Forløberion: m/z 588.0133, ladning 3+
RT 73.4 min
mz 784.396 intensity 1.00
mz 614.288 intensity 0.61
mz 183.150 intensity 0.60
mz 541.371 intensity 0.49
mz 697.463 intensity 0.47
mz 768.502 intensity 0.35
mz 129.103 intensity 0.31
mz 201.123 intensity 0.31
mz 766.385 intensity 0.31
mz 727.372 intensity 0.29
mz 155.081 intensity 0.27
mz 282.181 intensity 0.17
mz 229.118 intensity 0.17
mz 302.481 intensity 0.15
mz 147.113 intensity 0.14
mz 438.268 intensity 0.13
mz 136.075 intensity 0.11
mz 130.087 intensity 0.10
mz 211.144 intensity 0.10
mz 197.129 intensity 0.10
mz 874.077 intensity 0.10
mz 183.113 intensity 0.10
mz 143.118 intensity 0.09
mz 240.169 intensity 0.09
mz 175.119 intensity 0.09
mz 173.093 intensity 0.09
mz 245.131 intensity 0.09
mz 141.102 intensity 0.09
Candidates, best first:
1. RAAGEELGPLAGVPLAIK | good, 90%
Modifications: none; Formula: C79H136N22O23; Monoisotopic mass: 1761.0149 Da; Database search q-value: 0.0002; Measured neutral mass: 1761.018 Da; Order taken from the database: R1-E6, P9-L10, G12-V13, P14-I17
Explained peaks:
y1	147.113
y5	541.371
y7	697.463
y8	768.502
b6	614.288
b7	727.372
b8	784.396
y1-H2O	129.103
y1-NH3	130.087
b8-H2O	766.385
GP internal	155.081
PL-CO internal	183.150
VP internal	197.129
PL internal	211.144
PLA internal	282.181

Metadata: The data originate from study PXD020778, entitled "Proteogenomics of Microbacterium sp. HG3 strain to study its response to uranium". The origin of the sample is Microbacterium sp. Conditions of this sample: strain: HG3. Enzyme: trypsin. Run on Q Exactive HF.